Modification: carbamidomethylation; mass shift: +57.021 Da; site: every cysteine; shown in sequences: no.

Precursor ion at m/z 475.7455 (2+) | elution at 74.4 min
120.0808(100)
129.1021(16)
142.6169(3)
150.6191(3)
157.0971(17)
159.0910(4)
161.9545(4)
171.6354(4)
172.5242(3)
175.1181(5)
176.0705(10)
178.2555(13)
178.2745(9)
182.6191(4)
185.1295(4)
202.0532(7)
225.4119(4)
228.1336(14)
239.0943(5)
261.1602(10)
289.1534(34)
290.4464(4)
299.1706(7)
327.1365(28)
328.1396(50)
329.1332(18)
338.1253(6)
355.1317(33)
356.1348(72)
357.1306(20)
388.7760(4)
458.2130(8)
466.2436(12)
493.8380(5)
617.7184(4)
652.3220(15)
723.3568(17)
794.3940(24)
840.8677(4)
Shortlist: {"(+43.01)-LAAWYQR": "85%", "other": "15%"}
Modifications: carbamylation on the N-terminus
Calculated mass: 949.4770 Da
Matched intensity: 22%
Backbone bonds with an ion: 5 of 6
Protein match: Glutathione S-transferase theta-1 (Gstt1, Q64471)
Precursor neutral mass: 949.476 Da
Peak labels: a1 at 129.1021 | b1 at 157.0971 | immonium W at 159.0910 | y1 at 175.1181 | b2 at 228.1336 | b3 at 299.1706 | y3 at 466.2436 | y4 at 652.3220 | y5 at 723.3568 | y6 at 794.3940

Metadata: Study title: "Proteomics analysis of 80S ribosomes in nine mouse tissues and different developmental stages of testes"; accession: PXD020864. The sample comes from Mus musculus. Experimental condition: material: liver; time: adult; extract: 80S ribosome (monosome) proteins. Proteins were proteolysed with trypsin. Spectra from Orbitrap Fusion Lumos, fragmentation method HCD.